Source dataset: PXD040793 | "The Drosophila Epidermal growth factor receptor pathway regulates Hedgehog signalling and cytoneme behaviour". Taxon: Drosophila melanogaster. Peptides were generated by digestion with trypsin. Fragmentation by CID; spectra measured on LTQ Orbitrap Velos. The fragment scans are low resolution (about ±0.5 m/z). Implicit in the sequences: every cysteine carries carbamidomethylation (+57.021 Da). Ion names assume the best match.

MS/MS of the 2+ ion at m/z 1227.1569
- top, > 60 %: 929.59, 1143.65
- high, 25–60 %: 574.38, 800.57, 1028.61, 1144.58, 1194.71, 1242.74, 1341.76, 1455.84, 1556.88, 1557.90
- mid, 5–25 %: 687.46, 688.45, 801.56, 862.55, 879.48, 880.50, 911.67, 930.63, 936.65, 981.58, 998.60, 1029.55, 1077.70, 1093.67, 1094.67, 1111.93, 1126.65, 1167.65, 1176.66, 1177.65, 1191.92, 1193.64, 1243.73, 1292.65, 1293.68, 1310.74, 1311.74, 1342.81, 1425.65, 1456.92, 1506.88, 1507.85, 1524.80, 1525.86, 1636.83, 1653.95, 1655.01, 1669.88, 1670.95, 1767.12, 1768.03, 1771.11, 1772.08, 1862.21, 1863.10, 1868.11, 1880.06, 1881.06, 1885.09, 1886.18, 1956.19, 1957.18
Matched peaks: [(574.38, "y5"), (687.46, "y6 +I"), (800.57, "y7 +L"), (929.59, "y8 +E"), (1028.61, "y9 +V"), (1143.65, "y10 +D"), (1242.74, "y11 +V"), (1341.76, "y12 +V"), (1455.84, "y13 +N"), (1556.88, "y14 +T"), (1669.88, "y15 +L"), (1771.11, "y16 +T"), (1885.09, "y17 +N"), (1956.19, "y18 +A"), (998.60, "b10"), (1310.74, "b13 +NVV"), (1425.65, "b14 +D"), (1524.80, "b15 +V"), (1653.95, "b16 +E"), (1767.12, "b17 +L"), (1880.06, "b18 +I"), (911.67, "y8-18"), (1126.65, "y10-17"), (1868.11, "y17-17"), (879.48, "b9-18"), (880.50, "b9-17"), (981.58, "b10-17"), (1094.67, "b11-18"), (1193.64, "b12-18"), (1194.71, "b12-17"), (1292.65, "b13-18"), (1293.68, "b13-17"), (1506.88, "b15-18"), (1507.85, "b15-17"), (1636.83, "b16-17"), (1862.21, "b18-18"), (1863.10, "b18-17"), (688.45, "y6 M+1"), (801.56, "y7 M+1"), (930.63, "y8 M+1"), (1029.55, "y9 M+1"), (1144.58, "y10 M+1"), (1243.73, "y11 M+1"), (1311.74, "b13 M+1"), (1342.81, "y12 M+1"), (1456.92, "y13 M+1"), (1525.86, "b15 M+1"), (1557.90, "y14 M+1"), (1655.01, "b16 M+1"), (1670.95, "y15 M+1"), (1768.03, "b17 M+1"), (1772.08, "y16 M+1"), (1881.06, "b18 M+1"), (1886.18, "y17 M+1"), (1957.18, "y18 M+1")]
Suggested sequence: GQIQAANTLTNVVDVELINDGIR
Confidence: firm
Modified residues: none; Calculated mass: 2452.2922 Da; Precursor error: +2.9 ppm; Share of listed intensity explained: 94%; Bonds covered: 14 of 22; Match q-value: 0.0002; Species: Drosophila melanogaster; Measured neutral mass: 2452.299 Da